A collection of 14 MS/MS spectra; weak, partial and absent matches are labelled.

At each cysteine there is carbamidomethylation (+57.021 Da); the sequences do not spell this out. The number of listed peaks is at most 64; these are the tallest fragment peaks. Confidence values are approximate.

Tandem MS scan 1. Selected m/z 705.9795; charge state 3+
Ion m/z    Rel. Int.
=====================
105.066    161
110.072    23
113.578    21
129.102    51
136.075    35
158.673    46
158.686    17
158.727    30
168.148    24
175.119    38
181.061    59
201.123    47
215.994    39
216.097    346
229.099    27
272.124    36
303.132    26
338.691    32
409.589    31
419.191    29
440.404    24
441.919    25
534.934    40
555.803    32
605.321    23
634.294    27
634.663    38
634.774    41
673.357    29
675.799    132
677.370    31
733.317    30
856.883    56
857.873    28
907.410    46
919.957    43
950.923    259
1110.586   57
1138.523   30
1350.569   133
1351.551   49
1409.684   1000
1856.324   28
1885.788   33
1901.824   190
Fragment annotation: y_1 +R at 175.119 | y_5²⁺ at 338.691 | y_9 at 1138.523 | y_11²⁺ +PD at 675.799 | y_14²⁺ +TFN at 856.883 | y_15²⁺ +T at 907.410 | y_16²⁺ +S at 950.923 | b_2 +SQ at 216.097 | b_3 +S at 303.132 | b_6-H2O at 634.294
Peptide matches: {"SQSTTFNPDDMSEPEFKR": 0.90}
Theoretical neutral mass: 2114.9215 Da
Organism: Homo sapiens

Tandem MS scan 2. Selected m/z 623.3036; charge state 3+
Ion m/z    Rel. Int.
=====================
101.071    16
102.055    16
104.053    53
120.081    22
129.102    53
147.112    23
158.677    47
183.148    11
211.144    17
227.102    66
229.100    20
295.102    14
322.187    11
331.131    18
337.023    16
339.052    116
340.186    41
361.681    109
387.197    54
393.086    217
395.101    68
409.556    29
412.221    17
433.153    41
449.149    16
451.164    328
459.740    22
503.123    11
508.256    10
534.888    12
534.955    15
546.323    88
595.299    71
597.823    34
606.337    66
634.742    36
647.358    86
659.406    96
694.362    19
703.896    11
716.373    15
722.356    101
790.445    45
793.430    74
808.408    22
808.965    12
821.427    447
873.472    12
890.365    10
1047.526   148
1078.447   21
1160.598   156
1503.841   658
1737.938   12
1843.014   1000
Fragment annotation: y_1 +K at 147.112 | y_5 at 546.323 | y_6 +L at 659.406 | y_7 +M at 790.445 | b_9 at 1078.447 | y_1-H2O at 129.102 | immonium Q at 101.071 | immonium E at 102.055 | immonium M at 104.053
Peptide matches: {"MSMKEVDEQMLAIQSK": 0.90}
Theoretical neutral mass: 1866.8889 Da

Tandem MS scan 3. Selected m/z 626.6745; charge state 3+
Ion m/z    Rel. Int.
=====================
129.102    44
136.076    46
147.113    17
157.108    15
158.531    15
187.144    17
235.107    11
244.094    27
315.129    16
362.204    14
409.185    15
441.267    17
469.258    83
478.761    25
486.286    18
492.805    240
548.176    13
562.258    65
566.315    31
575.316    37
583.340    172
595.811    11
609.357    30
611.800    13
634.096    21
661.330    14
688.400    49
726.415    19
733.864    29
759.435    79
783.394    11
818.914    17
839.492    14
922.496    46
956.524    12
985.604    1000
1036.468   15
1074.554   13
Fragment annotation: y_1 +K at 147.113 | y_3 +SQ at 362.204 | y_5 +NV at 575.316 | y_6 +I at 688.400 | y_7 +A at 759.435 | y_8 +Y at 922.496 | b_10 at 956.524 | b_10²⁺ at 478.761 | b_12²⁺ +YA at 595.811 | y_1-H2O at 129.102 | immonium Y at 136.076
Peptide matches: {"GKKVDGSVNAYAINVSQK": 0.90}
Theoretical neutral mass: 1877.0007 Da
Organism: Homo sapiens

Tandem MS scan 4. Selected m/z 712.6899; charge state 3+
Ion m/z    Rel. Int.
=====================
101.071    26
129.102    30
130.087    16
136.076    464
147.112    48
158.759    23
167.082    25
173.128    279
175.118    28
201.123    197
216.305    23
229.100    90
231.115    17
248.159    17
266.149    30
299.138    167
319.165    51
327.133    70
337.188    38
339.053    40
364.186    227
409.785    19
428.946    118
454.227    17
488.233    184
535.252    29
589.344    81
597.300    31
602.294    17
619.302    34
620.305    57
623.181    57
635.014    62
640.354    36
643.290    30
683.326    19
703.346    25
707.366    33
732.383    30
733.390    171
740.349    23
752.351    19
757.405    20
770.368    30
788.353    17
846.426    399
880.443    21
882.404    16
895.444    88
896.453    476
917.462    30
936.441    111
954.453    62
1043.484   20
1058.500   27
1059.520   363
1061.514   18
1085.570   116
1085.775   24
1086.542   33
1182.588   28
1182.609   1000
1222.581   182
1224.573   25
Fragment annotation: y_1 +R at 175.118 | y_5 at 589.344 | y_7 +PC at 846.426 | y_8 +A at 917.462 | y_10 +PA at 1085.570 | y_11 +P at 1182.609 | b_7 at 683.326 | b_8 +S at 770.368 | b_10 +PS at 954.453 | b_3-H2O at 299.138 | b_8-H2O at 752.351 | b_10-H2O at 936.441 | a_1 at 101.071 | internal PPA at 266.149 | internal PPAA at 337.188 | internal PTPAS at 454.227
Peptide matches: {"QTSPTPASPSPPAAPCPFVAR": 0.90}
Theoretical neutral mass: 2135.0470 Da
Organism: Homo sapiens

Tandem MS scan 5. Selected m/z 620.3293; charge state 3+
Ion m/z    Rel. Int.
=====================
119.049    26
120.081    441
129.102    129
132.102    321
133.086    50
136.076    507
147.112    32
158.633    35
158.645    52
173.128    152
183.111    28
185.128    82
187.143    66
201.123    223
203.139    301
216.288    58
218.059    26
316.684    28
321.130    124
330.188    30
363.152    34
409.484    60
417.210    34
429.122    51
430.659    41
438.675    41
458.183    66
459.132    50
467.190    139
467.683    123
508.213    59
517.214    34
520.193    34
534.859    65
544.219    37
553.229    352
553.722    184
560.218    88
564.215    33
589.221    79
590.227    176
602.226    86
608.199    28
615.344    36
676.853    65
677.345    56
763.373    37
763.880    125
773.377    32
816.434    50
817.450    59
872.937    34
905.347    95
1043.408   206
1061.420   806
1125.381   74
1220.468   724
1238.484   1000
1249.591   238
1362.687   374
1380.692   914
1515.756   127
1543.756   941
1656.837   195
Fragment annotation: y_1 +L at 132.102 | y_2 +A at 203.139 | b_13 at 1380.692 | b_14 +Y at 1543.756 | b_15 +L at 1656.837 | y_2-H2O at 185.128 | b_12-H2O at 1249.591 | b_13-H2O at 1362.687 | b_14-H2O²⁺ at 763.373 | a_14 at 1515.756 | immonium Y at 136.076
Peptide matches: {"SKALGSDHCPITLYLAL": 0.90}
Theoretical neutral mass: 1857.9659 Da
Organism: Homo sapiens

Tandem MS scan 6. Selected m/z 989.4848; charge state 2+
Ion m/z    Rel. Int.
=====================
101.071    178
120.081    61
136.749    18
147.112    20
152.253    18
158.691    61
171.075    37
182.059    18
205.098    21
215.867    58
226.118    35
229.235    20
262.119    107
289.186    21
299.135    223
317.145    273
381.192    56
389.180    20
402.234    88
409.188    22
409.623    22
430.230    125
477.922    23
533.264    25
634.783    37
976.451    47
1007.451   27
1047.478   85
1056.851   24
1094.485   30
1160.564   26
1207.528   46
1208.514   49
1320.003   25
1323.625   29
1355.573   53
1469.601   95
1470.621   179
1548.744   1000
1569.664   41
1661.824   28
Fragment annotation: y_5 at 533.264 | y_9 at 976.451 | y_10 +A at 1047.478 | y_11 +L at 1160.564 | y_12 +Y at 1323.625 | y_14 +PQ at 1548.744 | y_15 +I at 1661.824 | b_3 +STQ at 317.145 | b_4 +I at 430.230 | b_2-H2O at 171.075 | b_3-H2O at 299.135 | a_4 at 402.234 | internal PQ at 226.118 | internal PQY at 389.180 | immonium Q at 101.071
Peptide matches: {"STQIPQYLAEAGWTAEGR": 0.90}
Theoretical neutral mass: 1976.9592 Da
Organism: Homo sapiens

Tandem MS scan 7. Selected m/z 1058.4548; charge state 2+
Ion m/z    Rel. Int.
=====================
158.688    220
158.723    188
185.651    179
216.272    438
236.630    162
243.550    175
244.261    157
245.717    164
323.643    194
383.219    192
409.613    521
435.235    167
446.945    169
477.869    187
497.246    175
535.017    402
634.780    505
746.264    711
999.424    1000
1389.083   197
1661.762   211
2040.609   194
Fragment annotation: y_7 at 999.424
Peptide matches: {"CLQHFYGPNHEHCFNR": 0.60, "another sequence or form": 0.40}

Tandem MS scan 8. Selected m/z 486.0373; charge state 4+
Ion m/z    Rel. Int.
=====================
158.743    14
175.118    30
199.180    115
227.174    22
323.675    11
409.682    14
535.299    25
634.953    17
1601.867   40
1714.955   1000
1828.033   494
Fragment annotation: y_1 +R at 175.118 | y_13 at 1601.867 | y_14 +L at 1714.955 | y_15 +I at 1828.033 | b_2 +II at 227.174 | a_2 at 199.180
Peptide matches: {"IILTARPFRLDLLEDR": 0.90}
Theoretical neutral mass: 1940.1207 Da
Organism: Homo sapiens

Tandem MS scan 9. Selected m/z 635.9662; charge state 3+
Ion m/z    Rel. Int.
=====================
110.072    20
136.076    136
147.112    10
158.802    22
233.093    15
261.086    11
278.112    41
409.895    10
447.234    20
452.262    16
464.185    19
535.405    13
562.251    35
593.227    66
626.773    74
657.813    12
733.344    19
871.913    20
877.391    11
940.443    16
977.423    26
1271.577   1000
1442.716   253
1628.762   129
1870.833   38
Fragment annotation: y_1 +K at 147.112 | y_4 +APH at 452.262 | y_12 at 1442.716 | y_14 +GE at 1628.762 | y_15²⁺ +N at 871.913 | b_2 +YN at 278.112 | b_4 +GE at 464.185 | b_2-NH3 at 261.086 | immonium H at 110.072 | immonium Y at 136.076
Peptide matches: {"YNGEPEHIERNDAPHK": 0.90}
Theoretical neutral mass: 1904.8765 Da
Organism: Homo sapiens

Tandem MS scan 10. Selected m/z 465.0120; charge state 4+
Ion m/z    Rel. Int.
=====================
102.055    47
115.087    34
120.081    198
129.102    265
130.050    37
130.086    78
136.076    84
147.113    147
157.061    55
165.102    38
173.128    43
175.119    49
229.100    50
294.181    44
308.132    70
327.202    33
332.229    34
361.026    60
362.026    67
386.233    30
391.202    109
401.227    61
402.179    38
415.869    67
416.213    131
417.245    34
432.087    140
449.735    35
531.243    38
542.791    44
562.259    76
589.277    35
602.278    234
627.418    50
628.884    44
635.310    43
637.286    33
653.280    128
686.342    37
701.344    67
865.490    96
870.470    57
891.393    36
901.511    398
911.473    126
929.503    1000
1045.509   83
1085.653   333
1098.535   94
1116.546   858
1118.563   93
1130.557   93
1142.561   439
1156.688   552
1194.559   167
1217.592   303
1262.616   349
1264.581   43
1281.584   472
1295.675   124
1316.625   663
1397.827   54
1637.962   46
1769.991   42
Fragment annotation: y_1 +R at 175.119 | y_3²⁺ +GP at 165.102 | y_8 at 901.511 | b_5 at 602.278 | a_1 at 102.055
Peptide matches: {"ELETEIIKIGRVM[Oxidation]GPR": 0.90}
Theoretical neutral mass: 1856.0190 Da
Organism: Homo sapiens

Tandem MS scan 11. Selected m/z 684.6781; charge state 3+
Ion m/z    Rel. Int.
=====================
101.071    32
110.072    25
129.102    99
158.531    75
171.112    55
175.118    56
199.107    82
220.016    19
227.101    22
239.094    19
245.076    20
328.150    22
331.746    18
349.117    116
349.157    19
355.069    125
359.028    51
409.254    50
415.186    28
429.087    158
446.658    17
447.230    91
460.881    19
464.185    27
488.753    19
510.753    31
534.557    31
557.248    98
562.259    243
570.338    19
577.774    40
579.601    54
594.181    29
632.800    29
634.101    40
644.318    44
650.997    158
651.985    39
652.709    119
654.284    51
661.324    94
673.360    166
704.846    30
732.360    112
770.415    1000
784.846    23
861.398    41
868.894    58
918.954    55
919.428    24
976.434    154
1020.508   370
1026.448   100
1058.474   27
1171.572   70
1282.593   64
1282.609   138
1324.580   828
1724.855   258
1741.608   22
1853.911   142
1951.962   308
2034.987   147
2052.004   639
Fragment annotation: y_1 +R at 175.118 | y_6 at 673.360 | y_7 +P at 770.415 | y_13²⁺ at 704.846 | y_16 +STK at 1724.855 | y_17 +E at 1853.911 | y_18³⁺ +P at 650.997 | b_2 +TP at 199.107 | b_3 +E at 328.150 | b_4 +S at 415.186 | b_6 +TK at 644.318 | b_11²⁺ at 577.774 | b_12 +Q at 1282.609 | y_17-NH3²⁺ at 918.954 | b_10-H2O²⁺ at 488.753 | b_12-H2O²⁺ at 632.800 | a_2 at 171.112 | p at 2052.004 | immonium Q at 101.071
Peptide matches: {"TPESTKPGPVCQPPVSQSR": 0.90}
Theoretical neutral mass: 2051.0106 Da
Organism: Homo sapiens

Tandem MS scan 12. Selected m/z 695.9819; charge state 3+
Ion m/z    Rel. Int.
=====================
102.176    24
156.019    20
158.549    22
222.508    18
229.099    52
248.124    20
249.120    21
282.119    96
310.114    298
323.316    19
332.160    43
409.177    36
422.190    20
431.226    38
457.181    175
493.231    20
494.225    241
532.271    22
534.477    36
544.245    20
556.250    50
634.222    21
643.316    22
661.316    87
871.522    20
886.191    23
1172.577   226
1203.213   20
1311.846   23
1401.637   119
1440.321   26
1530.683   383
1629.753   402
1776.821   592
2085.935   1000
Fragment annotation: y_8²⁺ at 494.225 | y_13 at 1530.683 | y_14 +V at 1629.753 | b_4 at 457.181 | b_4²⁺ at 229.099 | b_5 +V at 556.250 | p at 2085.935
Peptide matches: {"AM[Oxidation]THVINQGMAM[Oxidation]YWGTSR": 0.55, "another sequence or form": 0.45}

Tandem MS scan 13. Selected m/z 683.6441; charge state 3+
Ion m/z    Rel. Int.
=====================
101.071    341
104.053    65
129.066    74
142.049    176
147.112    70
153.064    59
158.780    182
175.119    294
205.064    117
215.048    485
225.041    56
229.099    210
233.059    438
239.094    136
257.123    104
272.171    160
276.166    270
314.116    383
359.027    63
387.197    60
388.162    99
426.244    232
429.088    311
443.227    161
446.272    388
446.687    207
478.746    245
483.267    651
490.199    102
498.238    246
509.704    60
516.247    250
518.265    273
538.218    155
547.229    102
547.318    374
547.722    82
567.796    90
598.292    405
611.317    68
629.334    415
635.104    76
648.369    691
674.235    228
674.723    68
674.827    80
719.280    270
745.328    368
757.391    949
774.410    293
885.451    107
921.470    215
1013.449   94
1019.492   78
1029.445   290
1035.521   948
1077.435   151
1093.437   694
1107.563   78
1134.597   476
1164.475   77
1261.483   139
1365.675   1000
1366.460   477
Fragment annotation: y_1 +R at 175.119 | y_2 +P at 272.171 | y_4 +PG at 426.244 | y_5 +G at 483.267 | y_6 +D at 598.292 | y_7 +M[Oxidation] at 745.328 | y_8²⁺ +M[Oxidation] at 446.687 | y_9²⁺ +S at 490.199 | y_11 +GG at 1093.437 | y_11²⁺ at 547.229 | y_12 +A at 1164.475 | b_5 at 516.247 | b_6 +L at 629.334 | b_7 +Q at 757.391 | b_8 +Q at 885.451 | y_10-H2O²⁺ at 509.704 | y_11-CH4SO at 1029.445 | y_11-H2O²⁺ at 538.218 | b_5-H2O at 498.238 | b_6-H2O at 611.317 | internal QAG at 257.123 | immonium Q at 101.071 | immonium M at 104.053
Peptide matches: {"TPMSVLQQAGGSM[Oxidation]M[Oxidation]DGPGPR": 0.99}
Theoretical neutral mass: 2047.9125 Da
Organism: Homo sapiens

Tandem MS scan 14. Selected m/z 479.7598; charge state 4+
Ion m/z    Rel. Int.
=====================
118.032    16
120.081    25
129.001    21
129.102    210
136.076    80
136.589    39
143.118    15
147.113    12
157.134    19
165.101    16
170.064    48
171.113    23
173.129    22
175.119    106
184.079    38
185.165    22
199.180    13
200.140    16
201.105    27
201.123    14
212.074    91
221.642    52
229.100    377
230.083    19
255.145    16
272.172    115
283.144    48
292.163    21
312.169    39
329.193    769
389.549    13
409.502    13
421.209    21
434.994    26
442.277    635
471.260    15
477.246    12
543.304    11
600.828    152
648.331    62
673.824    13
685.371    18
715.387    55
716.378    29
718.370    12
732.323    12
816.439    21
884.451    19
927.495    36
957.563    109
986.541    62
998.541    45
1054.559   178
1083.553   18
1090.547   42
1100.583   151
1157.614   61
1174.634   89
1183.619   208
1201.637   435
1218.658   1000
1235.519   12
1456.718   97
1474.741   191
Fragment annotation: y_1 +R at 175.119 | y_2 +P at 272.172 | y_2²⁺ at 136.589 | y_3 +G at 329.193 | y_3²⁺ at 165.101 | y_4 +L at 442.277 | y_4²⁺ at 221.642 | b_13 at 1474.741 | y_2-NH3 at 255.145 | y_3-NH3 at 312.169 | immonium Y at 136.076
Peptide matches: {"VMYPVESVAWRGVLGPR": 0.90}
Theoretical neutral mass: 1915.0138 Da
Organism: Homo sapiens

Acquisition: The sample was prepared from Homo sapiens. The digest was prepared with trypsin. Data acquired on Q Exactive Plus. Fragment peaks have been charge-reduced to 1+ wherever their charge could be determined.